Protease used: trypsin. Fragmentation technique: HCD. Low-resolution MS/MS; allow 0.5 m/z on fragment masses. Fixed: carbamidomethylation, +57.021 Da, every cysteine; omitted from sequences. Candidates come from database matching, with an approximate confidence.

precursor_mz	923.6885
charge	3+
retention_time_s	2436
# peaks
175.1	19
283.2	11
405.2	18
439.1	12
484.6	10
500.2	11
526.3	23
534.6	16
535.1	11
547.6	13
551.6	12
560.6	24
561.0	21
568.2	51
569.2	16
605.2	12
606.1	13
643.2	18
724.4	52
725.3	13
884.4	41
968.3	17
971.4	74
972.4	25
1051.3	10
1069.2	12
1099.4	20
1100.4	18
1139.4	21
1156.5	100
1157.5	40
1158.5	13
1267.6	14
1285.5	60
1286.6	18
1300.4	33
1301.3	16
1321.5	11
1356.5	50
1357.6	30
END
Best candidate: EPGCGCCM(+15.99)TCALAEGQSCGVYTER
Match confidence: 0.75
Close rivals: EP(+15.99)GCGCCMTCALAEGQSCGVYTER, 0.25
Too few site-determining ions to place the modification firmly.
Fragment matches (first sequence):
mz,ion
1156.5,y10
971.4,y8
1285.5,y11
724.4,y6
568.2,y4
1356.5,y12
884.4,y7
1157.5,y10 iso1
1300.4,b11
1357.6,y12 iso1
972.4,y8 iso1
1139.4,y10-NH3
1099.4,y9
175.1,y1
1286.6,y11 iso1
405.2,y3
643.2,b6-H2O
968.3,b8
1301.3,b11 iso1
569.2,y4 iso1
1267.6,y11-H2O
725.3,y6 iso1
1069.2,b9
535.1,b9^2
1051.3,b9-H2O